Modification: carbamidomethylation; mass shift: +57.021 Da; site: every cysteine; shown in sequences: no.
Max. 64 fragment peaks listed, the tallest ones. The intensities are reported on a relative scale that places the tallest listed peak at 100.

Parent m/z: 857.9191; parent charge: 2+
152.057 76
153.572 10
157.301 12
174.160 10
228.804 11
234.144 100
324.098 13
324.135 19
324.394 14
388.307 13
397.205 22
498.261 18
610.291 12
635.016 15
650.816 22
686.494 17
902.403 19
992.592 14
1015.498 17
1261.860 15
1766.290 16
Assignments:
234.144	y2
397.205	y3
498.261	y4
650.816	b11-H2O++
902.403	b7
1015.498	b8
Leading candidate: MDRELEQLTTTYSK [0.90]
Elemental formula: C72H119N19O27S; Calculated mass: 1713.8244 Da; Mass error: -0.4 ppm; Share of listed intensity explained: 42%; Bonds covered: 5 of 13; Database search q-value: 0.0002; Protein: Serine/threonine-protein kinase SULU (kin-18, P46549); Protein positions: 570-583; Species: Caenorhabditis elegans; Precursor neutral mass: 1713.824 Da; Order not fixed by the main ion series: M1-Q7, S13-K14

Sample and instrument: The analysed material came from Caenorhabditis elegans. Conditions of this sample: material: whole worm lysate, RNA bait pulldown; time: gravid adult; medium: NGM plates with E. coli HB101. Digestion enzyme: trypsin. Recorded on Q Exactive. Note that fragments of known charge are reported as if singly charged.